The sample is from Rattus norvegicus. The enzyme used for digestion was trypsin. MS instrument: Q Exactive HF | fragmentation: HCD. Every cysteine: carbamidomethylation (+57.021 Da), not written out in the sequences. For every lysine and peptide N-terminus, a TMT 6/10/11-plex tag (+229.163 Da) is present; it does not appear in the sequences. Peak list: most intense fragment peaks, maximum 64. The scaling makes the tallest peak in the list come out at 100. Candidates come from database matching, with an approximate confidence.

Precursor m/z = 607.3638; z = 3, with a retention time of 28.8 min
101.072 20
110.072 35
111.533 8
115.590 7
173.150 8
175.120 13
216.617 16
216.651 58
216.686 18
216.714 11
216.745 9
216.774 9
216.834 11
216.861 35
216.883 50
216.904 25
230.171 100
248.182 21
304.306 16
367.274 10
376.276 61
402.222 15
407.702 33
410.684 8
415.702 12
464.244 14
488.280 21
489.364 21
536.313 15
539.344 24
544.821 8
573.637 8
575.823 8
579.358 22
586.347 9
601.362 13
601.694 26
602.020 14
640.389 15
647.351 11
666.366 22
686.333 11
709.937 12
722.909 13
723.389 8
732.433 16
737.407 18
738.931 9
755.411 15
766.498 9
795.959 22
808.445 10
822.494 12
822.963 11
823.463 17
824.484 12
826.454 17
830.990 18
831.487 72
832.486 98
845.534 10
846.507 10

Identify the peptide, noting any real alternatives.
GDKSELNEIK
Chance of being right: 99%
Competing matches: nothing close

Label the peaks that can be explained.
| m/z | ion |
|---|---|
| 230.171 | tag ion |
| 376.276 | y1 |
| 402.222 | b2 |
| 488.280 | b5(2+) |
| 489.364 | y2 |
| 536.313 | b6-NH3(2+) |
| 544.821 | b6(2+) |
| 601.362 | parent-H2O(3+) |
| 601.694 | parent-NH3(3+) |
| 666.366 | b8(2+) |
| 709.937 | y8(2+) |
| 722.909 | b9(2+) |
| 845.534 | y5 |
| 846.507 | b4 |

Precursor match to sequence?
Theoretical m/z 607.3626; mass error +2.0 ppm.